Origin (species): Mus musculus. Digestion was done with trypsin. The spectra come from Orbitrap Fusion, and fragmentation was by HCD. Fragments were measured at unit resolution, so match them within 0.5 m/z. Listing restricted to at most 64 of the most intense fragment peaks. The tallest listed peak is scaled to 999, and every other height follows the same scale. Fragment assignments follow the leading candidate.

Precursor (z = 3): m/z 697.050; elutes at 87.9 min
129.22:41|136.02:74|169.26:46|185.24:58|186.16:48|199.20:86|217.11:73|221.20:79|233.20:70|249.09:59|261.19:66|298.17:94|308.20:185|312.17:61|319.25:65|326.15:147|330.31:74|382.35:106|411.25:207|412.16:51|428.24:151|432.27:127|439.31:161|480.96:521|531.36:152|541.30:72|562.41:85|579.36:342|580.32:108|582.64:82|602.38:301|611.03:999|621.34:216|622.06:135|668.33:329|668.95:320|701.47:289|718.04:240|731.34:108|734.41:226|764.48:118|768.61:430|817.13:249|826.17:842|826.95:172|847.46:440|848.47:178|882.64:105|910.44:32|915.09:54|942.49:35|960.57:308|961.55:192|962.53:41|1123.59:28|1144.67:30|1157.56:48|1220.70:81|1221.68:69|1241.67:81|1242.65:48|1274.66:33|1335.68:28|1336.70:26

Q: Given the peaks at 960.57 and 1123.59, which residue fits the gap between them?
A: Taking the difference yields 163.02, in agreement with tyrosine (Y), residue mass 163.06.

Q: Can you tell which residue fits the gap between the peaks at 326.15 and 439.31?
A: The observed gap, 113.16, agrees with the residue mass of leucine or isoleucine (L/I), 113.08.

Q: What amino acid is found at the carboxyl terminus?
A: Arginine (R)

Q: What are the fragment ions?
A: 579.36 = y5, 764.48 = y7, 432.27 = y8²⁺, 960.57 = y9, 480.96 = y9²⁺, 1123.59 = y10, 1220.70 = y11, 611.03 = y11²⁺, 1335.68 = y12, 668.33 = y12²⁺, 718.04 = y13²⁺, 768.61 = y14²⁺, 826.17 = y15²⁺, 882.64 = y16²⁺, 326.15 = b3, 439.31 = b4, 817.13 = y15-H2O²⁺, 308.20 = b3-H2O, 298.17 = a3, 411.25 = a4, 562.41 = y10²⁺ or y5-NH3, 136.02 = Y immonium, 580.32 = y5 iso1, 961.55 = y9 iso1, 1221.68 = y11 iso1, 1336.70 = y12 iso1

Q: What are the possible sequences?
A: (-17.03)-QTIIDTVDPYPVGKPPLPR (firm, 99%)